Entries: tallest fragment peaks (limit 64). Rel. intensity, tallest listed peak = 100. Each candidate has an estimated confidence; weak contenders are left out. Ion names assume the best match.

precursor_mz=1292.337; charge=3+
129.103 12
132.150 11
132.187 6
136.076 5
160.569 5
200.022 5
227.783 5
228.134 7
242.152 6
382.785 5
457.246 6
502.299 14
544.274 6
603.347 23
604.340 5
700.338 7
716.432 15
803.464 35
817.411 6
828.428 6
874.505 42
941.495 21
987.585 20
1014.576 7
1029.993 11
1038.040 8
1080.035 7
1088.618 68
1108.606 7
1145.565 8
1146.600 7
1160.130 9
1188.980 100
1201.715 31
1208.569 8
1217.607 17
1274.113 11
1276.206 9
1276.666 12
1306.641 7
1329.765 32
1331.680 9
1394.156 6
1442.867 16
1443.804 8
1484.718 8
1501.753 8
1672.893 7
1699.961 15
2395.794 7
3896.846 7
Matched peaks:
y4	502.30
y5 +T	603.35
y6 +I	716.43
y7 +S	803.46
y8 +A	874.51
y9 +L	987.59
y10 +T	1088.62
y11 +I	1201.72
y12 +Q	1329.77
y13 +L	1442.87
y15 +EQ	1699.96
b2 +NL	228.13
b6	700.34
b7 +K	828.43
b8 +I	941.50
b10 +FE	1217.61
b11 +N	1331.68
b13 +GL	1501.75
y1-H2O	129.10
b13-NH3	1484.72
b18-H2O^2	1029.99
b21-NH3^2	1208.57
int. QL	242.15
Rank 1: NLNETQKIFENGLTEEESVEQLQITLASITNQLK
Probability: 99%
Formula: C167H276N44O61; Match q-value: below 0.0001; Source protein: Outer membrane efflux protein (Celly_1680, F0RAU8); Species: Cellulophaga lytica

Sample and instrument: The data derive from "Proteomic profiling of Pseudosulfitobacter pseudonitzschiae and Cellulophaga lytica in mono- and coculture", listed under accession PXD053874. The study's record names Cellulophaga lytica and Pseudosulfitobacter pseudonitzschiae. Protease for the digest: trypsin. Acquired on Orbitrap Exploris 480 with HCD.